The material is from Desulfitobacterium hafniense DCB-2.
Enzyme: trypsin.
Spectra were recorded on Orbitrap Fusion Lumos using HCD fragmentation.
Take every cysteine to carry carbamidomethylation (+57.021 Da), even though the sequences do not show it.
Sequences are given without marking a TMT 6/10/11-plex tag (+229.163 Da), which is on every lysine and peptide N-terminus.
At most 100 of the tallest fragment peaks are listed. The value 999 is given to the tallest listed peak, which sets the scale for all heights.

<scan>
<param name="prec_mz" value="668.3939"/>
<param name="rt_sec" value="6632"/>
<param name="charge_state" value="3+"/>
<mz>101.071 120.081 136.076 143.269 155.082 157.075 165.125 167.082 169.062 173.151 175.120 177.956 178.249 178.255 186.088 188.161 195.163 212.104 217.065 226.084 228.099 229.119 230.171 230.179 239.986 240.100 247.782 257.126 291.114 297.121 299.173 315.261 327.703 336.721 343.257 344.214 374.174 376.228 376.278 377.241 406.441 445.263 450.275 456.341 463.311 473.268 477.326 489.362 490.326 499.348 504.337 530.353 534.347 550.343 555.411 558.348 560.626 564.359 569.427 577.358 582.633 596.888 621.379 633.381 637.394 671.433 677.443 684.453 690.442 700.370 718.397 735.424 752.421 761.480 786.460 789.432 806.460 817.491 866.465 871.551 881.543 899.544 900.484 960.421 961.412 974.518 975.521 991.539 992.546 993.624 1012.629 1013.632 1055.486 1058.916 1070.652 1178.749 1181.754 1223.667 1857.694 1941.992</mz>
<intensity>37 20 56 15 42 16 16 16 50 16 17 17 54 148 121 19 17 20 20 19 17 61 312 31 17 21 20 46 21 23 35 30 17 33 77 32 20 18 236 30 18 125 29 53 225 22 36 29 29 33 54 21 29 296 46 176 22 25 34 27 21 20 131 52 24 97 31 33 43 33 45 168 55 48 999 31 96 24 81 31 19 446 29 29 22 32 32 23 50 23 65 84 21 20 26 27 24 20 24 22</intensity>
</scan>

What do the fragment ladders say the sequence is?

The 3+ precursor ion, m/z 668.3939, has neutral mass 2002.160 Da.

y fragments, read from the C-terminus, starting with one water and one proton (19.018):
y1 376.278: +357.260 = K(+229.16)
y2 463.311: +87.033 = S
y3 550.343: +87.032 = S
y4 621.379: +71.036 = A
y5 735.424: +114.045 = N
y6 806.460: +71.036 = A
y8 991.539: +185.079 = a gap that may be A + N, or G + Q (this step gives no order)
End of the y ladder to MH+: 1011.63 = a stretch that the mass alone does not identify

b series from the N-terminal end, starting value H+ (1.007):
b1 344.214: +343.207 = N with the terminal +229.16
b2 445.263: +101.049 = T
b3 558.348: +113.085 = L/I
b4 671.433: +113.085 = L/I
b5 786.460: +115.027 = D
b6 899.544: +113.084 = L/I
b7 1012.629: +113.085 = L/I

Together the steps give NTLLDLL(185.079 Da)ANASSK, with each open stretch written as its mass. Read L as L or I.

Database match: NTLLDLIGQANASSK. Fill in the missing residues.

185.079: GQ, 185.080 by calculation
Its calculated mass is 2002.146 Da, and the precursor gives 2002.160.

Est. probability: 99%
Marked peaks: y1 376.278, y2 463.311, y3 550.343, y4 621.379, y5 735.424, y6 806.460, y8 991.539, b1 344.214, b2 445.263, b3 558.348, b4 671.433, b5 786.460, b6 899.544, b7 1012.629, y5-NH3 718.397, y6-NH3 789.432, y8-NH3 974.518, a3 530.353, a6 871.551, int GQ 186.088, int LD 229.119, int GQA 257.126, int IGQ 299.173, imm Q 101.071, cleaved tag 230.171, y8-NH3 isotope 975.521